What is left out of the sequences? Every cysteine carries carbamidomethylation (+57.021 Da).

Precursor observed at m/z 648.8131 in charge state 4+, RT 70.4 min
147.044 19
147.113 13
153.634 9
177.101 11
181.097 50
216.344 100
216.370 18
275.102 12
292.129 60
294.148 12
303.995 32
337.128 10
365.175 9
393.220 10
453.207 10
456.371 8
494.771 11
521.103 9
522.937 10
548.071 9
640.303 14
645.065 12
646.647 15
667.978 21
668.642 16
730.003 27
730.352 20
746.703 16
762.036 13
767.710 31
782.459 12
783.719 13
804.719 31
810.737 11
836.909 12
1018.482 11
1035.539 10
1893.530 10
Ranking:
1. YQLSVHELDESEENHYLLVM[Oxidation]K (0.90)
Molecular formula: C114H174N28O39S
Precursor error: +0.7 ppm
Intensity explained: 29%
Bonds covered: 7 of 20
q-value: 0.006
Organism: Danio rerio
Stretches of unproven order: Y1-Q2, S4-V5, H6-H15, Y16-L18
Interpreted peaks: 147.11 (y1), 275.10 (b2-NH3), 292.13 (b2), 294.15 (y2), 393.22 (y3), 453.21 (internal SVHE), 667.98 (y16+++), 730.00 (y18+++), 767.71 (y19+++), 782.46 (y6)

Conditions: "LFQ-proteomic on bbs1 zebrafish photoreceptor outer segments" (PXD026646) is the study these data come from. Sample organism: Danio rerio. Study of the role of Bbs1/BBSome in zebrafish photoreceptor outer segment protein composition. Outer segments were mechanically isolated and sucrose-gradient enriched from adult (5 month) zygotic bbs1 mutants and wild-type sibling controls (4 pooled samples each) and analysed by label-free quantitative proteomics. Cleavage enzyme: trypsin. Data were collected with HCD fragmentation on Q Exactive HF.